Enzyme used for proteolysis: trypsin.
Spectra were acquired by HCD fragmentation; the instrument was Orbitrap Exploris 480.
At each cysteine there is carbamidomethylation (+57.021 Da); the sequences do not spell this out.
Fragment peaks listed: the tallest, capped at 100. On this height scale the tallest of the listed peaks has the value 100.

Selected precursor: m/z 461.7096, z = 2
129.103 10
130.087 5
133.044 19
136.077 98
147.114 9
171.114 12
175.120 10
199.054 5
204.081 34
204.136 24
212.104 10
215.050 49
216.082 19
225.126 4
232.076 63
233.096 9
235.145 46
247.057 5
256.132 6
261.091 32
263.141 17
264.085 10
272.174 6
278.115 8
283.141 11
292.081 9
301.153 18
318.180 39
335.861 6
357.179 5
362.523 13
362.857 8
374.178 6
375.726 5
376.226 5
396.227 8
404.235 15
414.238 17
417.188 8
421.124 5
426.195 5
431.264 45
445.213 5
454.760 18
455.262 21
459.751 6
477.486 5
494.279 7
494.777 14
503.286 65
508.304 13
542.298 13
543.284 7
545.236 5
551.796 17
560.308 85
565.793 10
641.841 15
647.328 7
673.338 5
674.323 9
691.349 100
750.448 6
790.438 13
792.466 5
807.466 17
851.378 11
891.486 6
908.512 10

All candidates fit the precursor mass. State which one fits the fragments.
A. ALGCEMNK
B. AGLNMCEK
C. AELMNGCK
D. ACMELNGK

ACMELNGK, choice D.

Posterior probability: 0.99
Fragment assignments: 129.103 y1-H2O, 130.087 y1-NH3, 133.044 imm(C(cam)), 147.114 y1, 204.081 a2, 204.136 y2, 232.076 b2, 233.096 internal ME-CO, 261.091 internal ME, 264.085 internal CM-CO, 292.081 internal CM, 301.153 y3-NH3, 318.180 y3, 357.179 internal ELN, 374.178 internal MEL, 414.238 y4-NH3, 417.188 y7-H2O++, 421.124 internal CME, 426.195 y7++, 431.264 y4, 542.298 y5-H2O, 543.284 y5-NH3, 560.308 y5, 673.338 y6-H2O, 674.323 y6-NH3, 691.349 y6, 851.378 y7